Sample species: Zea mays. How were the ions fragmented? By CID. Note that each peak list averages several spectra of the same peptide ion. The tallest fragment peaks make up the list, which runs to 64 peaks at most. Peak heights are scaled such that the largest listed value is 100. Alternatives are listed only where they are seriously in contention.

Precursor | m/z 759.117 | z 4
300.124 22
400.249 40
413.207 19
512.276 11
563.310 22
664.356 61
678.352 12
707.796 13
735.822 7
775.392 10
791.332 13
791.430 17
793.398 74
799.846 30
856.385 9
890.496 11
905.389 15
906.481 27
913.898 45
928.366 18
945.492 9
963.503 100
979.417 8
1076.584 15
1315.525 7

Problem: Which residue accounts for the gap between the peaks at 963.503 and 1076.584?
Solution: The separation is 113.081, consistent with leucine or isoleucine (L/I) at residue mass 113.084.

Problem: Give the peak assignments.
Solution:
400.249 y4
563.310 y5 +Y
664.356 y6 +T
793.398 y7 +E
906.481 y8 +L
963.503 y9 +G
1076.584 y10 +L
300.124 b3 +NNA
413.207 b4 +I
512.276 b5 +V
799.846 b14²⁺
856.385 b15²⁺ +I
913.898 b16²⁺ +D
979.417 b17²⁺ +M
775.392 y7-H2O
945.492 y9-H2O
791.332 b14-NH3²⁺
905.389 b16-NH3²⁺

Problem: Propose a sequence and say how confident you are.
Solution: NNAIVC[+57.0215]NIGHFDNEIDMLGLETYPGVK 99%

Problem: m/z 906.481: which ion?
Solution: The ion y8 accounts for m/z 906.481: the last 8 residues (LETYPGVK), charge 1+.

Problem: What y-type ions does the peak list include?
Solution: y4, y5, y6, y7, y8, y9 and y10.

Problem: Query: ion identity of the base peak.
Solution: The peak at m/z 963.503 comes from y9, that is, the last 9 residues (GLETYPGVK), charge 1+.